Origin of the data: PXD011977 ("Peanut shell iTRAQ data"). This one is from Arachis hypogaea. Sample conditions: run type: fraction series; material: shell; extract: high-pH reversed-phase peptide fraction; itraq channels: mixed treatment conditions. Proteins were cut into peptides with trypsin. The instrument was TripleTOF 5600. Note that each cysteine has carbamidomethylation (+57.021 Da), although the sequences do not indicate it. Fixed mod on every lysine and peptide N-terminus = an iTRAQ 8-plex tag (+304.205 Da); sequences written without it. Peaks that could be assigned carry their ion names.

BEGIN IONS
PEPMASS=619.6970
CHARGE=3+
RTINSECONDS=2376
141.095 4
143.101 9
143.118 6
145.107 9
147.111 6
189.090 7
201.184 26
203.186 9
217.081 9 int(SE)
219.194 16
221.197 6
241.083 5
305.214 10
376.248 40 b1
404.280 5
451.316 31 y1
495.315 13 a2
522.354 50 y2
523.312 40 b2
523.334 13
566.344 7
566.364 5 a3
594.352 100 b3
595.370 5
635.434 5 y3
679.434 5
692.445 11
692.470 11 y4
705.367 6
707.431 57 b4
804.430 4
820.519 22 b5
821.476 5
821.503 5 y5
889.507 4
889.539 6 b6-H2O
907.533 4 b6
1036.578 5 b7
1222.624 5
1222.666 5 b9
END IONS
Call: AFALLSEEGIAK (prob. 0.99)
Chemical formula: C71[13C]14H141N19[15N]2O24
Share of listed intensity explained: 69%
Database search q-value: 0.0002